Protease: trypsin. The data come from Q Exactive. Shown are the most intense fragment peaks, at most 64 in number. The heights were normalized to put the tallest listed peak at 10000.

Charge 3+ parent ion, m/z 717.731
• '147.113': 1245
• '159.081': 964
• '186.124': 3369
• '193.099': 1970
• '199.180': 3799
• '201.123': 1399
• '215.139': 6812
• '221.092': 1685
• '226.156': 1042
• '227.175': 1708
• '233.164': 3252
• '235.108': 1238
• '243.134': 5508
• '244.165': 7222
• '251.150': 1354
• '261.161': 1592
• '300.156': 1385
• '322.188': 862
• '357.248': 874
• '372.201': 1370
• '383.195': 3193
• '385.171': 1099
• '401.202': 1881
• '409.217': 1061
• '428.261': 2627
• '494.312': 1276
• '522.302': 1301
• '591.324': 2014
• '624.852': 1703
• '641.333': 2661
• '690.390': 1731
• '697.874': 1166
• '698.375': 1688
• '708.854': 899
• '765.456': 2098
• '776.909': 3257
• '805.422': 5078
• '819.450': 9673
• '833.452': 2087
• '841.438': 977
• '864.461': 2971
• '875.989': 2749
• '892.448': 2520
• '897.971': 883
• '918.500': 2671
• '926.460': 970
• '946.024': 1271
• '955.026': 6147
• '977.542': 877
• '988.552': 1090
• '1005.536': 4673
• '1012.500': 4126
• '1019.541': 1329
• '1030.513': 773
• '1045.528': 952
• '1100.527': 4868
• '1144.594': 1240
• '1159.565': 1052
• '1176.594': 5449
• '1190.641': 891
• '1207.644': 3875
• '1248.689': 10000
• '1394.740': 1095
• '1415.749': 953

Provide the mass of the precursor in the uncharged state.
Take the m/z, subtract 1.00728, multiply what remains by 3, and you get 2150.171 Da.

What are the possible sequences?
LEGTIGFGKPTADVSAIHIPK
Match confidence: near certain

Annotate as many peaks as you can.
147.113 is y1; 186.124 is int. GK; 215.139 is a2; 226.156 is y2-H2O; 243.134 is b2; 244.165 is y2; 251.150 is int. IH; 300.156 is b3; 322.188 is int. AIH; 357.248 is y3; 383.195 is b4-H2O; 385.171 is int. PTAD; 401.202 is b4; 409.217 is int. SAIH; 494.312 is y4; 624.852 is y12(2+); 765.456 is y7; 819.450 is y16(2+); 875.989 is y17(2+); 897.971 is b18(2+); 946.024 is y19-H2O(2+); 955.026 is y19(2+); 1019.541 is y20(2+); 1248.689 is y12